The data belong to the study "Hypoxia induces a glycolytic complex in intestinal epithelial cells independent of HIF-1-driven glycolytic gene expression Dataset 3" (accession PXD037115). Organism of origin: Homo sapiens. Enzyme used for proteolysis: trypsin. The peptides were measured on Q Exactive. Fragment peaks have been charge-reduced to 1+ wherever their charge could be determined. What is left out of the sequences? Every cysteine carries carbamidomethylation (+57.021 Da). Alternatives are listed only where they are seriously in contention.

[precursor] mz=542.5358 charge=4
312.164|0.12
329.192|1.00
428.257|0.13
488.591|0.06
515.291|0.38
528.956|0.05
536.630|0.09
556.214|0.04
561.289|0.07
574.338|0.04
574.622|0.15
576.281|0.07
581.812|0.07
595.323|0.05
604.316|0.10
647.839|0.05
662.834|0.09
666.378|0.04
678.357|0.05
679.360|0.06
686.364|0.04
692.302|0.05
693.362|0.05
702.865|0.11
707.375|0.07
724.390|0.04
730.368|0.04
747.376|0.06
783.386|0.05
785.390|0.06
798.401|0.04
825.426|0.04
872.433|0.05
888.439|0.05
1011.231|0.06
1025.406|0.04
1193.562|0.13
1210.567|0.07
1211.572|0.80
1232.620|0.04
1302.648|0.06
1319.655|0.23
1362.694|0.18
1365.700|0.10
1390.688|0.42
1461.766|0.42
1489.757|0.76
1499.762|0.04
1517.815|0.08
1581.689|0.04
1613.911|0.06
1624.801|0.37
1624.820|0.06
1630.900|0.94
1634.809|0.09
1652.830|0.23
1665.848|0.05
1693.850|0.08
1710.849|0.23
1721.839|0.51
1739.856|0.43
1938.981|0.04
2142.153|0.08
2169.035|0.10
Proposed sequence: DLEKPFLLPVEAVYSVPGR + a potassium ion in place of a proton (+37.956 Da) (site open) (prob. 90%)
From protein: Elongation factor Tu, mitochondrial (TUFM, P49411)
Protein's organism: Homo sapiens
Explained peaks:
- y3, 329.192
- y11, 1211.572
- b13, 1489.757
- b15-H2O, 1721.839
- b15, 1739.856
- b12, 1390.688
- a13, 1461.766
- y5, 515.291
- b14, 1652.830
- b11, 1319.655
- a12, 1362.694
- y11-H2O, 1193.562
- y4, 428.257
- y3-NH3, 312.164
- b14-H2O, 1634.809
- y12^2, 662.834
- a14, 1624.820
- b11-NH3, 1302.648
- y6, 678.357
- y17, 1938.981
- b6, 730.368